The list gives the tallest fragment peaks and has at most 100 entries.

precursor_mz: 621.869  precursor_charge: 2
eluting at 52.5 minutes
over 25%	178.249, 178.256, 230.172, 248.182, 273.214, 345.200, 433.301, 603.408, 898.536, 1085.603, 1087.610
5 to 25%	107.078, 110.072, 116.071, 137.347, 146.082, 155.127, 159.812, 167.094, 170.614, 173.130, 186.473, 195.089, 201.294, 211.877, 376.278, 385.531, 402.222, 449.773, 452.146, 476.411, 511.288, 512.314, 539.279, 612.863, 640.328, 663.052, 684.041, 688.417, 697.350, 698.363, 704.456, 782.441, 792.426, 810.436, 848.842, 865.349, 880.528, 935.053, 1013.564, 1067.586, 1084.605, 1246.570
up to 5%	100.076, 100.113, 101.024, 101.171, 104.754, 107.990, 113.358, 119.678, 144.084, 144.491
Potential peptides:
- [TMT6plex]-N[Deamidated]GHTGIGK[TMT6plex] - very strong
Modifications: a TMT 6/10/11-plex tag on the N-terminus, deamidation on N1 and a TMT 6/10/11-plex tag on K8
Chemical formula: C48[13C]8H93N13[15N]2O16
Measured neutral mass: 1241.723 Da
Fragment matches:
mz,ion
345.200,b1+
230.172,cleaved tag
898.536,y7+
433.301,y2+
603.408,y4+
704.456,y5+
697.350,b5+
880.528,y7-H2O+
110.072,immonium H
402.222,b2+
612.863,parent-H2O++
640.328,b4+
810.436,b6+
511.288,a3+
376.278,y1+
539.279,b3+
782.441,a6+
792.426,b6-H2O+
449.773,y7++

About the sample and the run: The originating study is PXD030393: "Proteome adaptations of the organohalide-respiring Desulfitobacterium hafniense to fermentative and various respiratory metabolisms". The sample comes from Desulfitobacterium hafniense DCB-2. Conditions of this sample: strain: DCB-2; material: cells; extract: OFF-Gel peptide fraction; fraction: 09. The digest was prepared with trypsin. Instrument and fragmentation method: Orbitrap Fusion Lumos, HCD.